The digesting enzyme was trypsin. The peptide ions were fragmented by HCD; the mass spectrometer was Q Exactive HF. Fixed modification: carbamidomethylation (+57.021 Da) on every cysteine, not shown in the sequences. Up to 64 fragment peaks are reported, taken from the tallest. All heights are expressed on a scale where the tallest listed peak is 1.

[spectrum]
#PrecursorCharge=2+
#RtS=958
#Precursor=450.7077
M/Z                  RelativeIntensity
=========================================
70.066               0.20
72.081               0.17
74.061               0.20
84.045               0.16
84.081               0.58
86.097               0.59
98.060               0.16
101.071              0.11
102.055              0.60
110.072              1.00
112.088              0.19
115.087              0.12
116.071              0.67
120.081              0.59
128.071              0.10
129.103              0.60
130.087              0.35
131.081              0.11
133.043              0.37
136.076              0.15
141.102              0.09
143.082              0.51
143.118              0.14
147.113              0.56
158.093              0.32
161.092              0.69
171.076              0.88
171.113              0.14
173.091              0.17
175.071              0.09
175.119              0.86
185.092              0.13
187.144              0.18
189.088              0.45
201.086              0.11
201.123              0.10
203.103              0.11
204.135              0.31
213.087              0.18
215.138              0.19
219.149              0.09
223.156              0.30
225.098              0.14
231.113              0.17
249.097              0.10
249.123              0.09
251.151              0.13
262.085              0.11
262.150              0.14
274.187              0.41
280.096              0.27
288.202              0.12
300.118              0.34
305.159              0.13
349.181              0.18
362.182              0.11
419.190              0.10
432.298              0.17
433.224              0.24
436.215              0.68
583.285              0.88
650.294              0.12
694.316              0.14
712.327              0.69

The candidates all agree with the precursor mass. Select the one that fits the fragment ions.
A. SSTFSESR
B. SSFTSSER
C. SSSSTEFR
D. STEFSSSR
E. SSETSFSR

D, sequence STEFSSSR.

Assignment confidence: confident, 99%
Fragment annotation: 175.119 [y1] | 262.150 [y2] | 349.181 [y3] | 436.215 [y4] | 583.285 [y5] | 712.327 [y6] | 189.088 [b2] | 158.093 [y1-NH3] | 419.190 [y4-NH3] | 694.316 [y6-H2O] | 171.076 [b2-H2O] | 300.118 [b3-H2O] | 161.092 [a2] | 74.061 [immonium T] | 84.045 [immonium E-H2O] | 102.055 [immonium E] | 112.088 [immonium R-NH3] | 120.081 [immonium F]